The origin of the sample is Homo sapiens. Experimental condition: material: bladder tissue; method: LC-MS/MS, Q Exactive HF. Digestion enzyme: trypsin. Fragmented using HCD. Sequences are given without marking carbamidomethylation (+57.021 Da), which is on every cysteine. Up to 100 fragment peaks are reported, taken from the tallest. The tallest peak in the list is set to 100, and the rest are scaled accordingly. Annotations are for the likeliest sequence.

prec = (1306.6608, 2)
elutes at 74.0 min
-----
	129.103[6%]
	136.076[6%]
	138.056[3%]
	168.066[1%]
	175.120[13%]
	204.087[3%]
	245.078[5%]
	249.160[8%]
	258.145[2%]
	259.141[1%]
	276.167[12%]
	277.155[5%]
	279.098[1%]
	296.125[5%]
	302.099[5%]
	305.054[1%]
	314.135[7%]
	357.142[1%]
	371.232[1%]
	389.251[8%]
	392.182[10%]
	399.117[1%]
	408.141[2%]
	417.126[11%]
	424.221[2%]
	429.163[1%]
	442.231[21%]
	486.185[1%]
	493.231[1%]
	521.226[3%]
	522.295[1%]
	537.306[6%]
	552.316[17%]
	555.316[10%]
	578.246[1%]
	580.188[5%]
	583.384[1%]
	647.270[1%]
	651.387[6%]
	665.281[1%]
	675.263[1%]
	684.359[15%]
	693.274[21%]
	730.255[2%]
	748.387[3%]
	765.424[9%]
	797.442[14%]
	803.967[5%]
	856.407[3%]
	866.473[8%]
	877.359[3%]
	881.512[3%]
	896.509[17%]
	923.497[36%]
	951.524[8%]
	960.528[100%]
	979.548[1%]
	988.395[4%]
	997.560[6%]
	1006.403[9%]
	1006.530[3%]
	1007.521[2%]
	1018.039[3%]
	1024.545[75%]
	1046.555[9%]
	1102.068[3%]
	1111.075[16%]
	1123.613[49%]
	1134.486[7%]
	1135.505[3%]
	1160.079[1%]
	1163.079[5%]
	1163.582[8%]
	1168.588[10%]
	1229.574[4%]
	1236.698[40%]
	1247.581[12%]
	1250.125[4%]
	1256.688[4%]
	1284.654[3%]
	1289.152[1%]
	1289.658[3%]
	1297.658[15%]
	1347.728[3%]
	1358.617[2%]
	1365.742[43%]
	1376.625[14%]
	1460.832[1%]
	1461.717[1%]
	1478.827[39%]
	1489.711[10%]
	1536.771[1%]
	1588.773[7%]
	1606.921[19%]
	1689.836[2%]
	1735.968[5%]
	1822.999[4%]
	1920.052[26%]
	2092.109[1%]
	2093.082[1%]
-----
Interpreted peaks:
m/z 136.076: imm Y
m/z 175.120: y1
m/z 245.078: int(DE)
m/z 249.160: a2
m/z 258.145: int(EK)
m/z 276.167: y2
m/z 277.155: b2
m/z 279.098: int(YD)
m/z 296.125: int(PSE-H2O)
m/z 302.099: int(DEG)
m/z 314.135: int(PSE)
m/z 357.142: int(GDPS)
m/z 371.232: int(EKL)
m/z 389.251: y3
m/z 392.182: b3
m/z 408.141: int(YDE)
m/z 417.126: int(DEGD)
m/z 429.163: int(DPSE)
m/z 442.231: int(PSEK)
m/z 493.231: a4
m/z 521.226: b4
m/z 552.316: y4
m/z 555.316: int(PSEKL)
m/z 578.246: b5
m/z 651.387: y5
m/z 665.281: a6
m/z 675.263: b6-H2O
m/z 684.359: int(PSEKLE)
m/z 693.274: b6
m/z 765.424: y6
m/z 803.967: y14^2
m/z 866.473: y7
m/z 877.359: b8
m/z 923.497: y8
m/z 951.524: y17-H2O^2
m/z 960.528: y17^2
m/z 988.395: b9-H2O
m/z 1006.403: b9
m/z 1006.530: y9-H2O
m/z 1007.521: y9-NH3
m/z 1018.039: y18^2
m/z 1024.545: y9
m/z 1046.555: y19^2
m/z 1102.068: y20-H2O^2
m/z 1111.075: y20^2
m/z 1123.613: y10
m/z 1160.079: b21-H2O^2
m/z 1168.588: y21^2
m/z 1229.574: b11-H2O
m/z 1236.698: y11
m/z 1247.581: b11
m/z 1250.125: y22^2
m/z 1297.658: precursor-H2O^2
m/z 1347.728: y12-H2O
m/z 1358.617: b12-H2O
m/z 1365.742: y12
m/z 1376.625: b12
m/z 1461.717: a13
m/z 1478.827: y13
m/z 1489.711: b13
m/z 1588.773: b14
m/z 1606.921: y14
m/z 1689.836: b15
m/z 1735.968: y15
m/z 1822.999: y16
m/z 1920.052: y17
m/z 2092.109: y19
Potential peptides:
1. LYDEGDPSEKLELVTGTNVYITR, probability 0.99
Modified residues: none; Monoisotopic mass: 2611.3017 Da; Share of listed intensity explained: 87%; Source protein: Nucleus accumbens-associated protein 1 (NACC1, Q96RE7); Location: 359-381; Species: Homo sapiens; Order not fixed by the main ion series: none